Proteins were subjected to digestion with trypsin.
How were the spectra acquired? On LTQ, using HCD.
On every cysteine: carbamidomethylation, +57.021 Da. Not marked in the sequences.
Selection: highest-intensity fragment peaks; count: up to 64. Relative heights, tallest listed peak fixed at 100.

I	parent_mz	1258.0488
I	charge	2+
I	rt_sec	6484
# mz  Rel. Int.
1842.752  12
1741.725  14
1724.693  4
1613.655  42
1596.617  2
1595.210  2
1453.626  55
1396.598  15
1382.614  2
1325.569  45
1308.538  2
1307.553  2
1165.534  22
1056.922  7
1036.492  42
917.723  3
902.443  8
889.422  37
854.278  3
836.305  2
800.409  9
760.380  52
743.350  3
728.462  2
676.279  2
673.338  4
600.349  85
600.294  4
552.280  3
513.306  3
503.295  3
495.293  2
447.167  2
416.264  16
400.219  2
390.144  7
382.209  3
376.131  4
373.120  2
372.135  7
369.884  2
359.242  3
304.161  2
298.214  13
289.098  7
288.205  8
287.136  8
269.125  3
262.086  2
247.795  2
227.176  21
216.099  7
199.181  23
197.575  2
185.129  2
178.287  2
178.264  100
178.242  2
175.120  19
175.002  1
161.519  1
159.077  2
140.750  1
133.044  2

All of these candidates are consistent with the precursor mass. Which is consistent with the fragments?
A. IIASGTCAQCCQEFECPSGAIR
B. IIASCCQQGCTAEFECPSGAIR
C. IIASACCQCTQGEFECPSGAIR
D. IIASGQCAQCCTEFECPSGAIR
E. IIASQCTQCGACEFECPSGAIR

Option E, IIASQCTQCGACEFECPSGAIR.

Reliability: near certain, 99%
Fragment ions: 175.12 is y1; 288.21 is y2; 359.24 is y3; 416.26 is y4; 503.30 is y5; 600.35 is y6; 760.38 is y7; 889.42 is y8; 1036.49 is y9; 1165.53 is y10; 1325.57 is y11; 1396.60 is y12; 1453.63 is y13; 1613.66 is y14; 1741.73 is y15; 1842.75 is y16; 227.18 is b2; 298.21 is b3; 513.31 is b5; 673.34 is b6; 902.44 is b8; 743.35 is y7-NH3; 1307.55 is y11-H2O; 1308.54 is y11-NH3; 1596.62 is y14-NH3; 1724.69 is y15-NH3; 1056.92 is y18-H2O²⁺; 495.29 is b5-H2O; 199.18 is a2; 159.08 is internal-AS; 185.13 is internal-IA; 216.10 is internal-SQ; 262.09 is internal-CT; 269.13 is internal-ASQ-H2O; 287.14 is internal-ASQ; 289.10 is internal-QC; 372.14 is internal-QCT-H2O; 376.13 is internal-SQC; 390.14 is internal-QCT; 400.22 is internal-IASQ; 447.17 is internal-ASQC; 133.04 is imm. C(cam)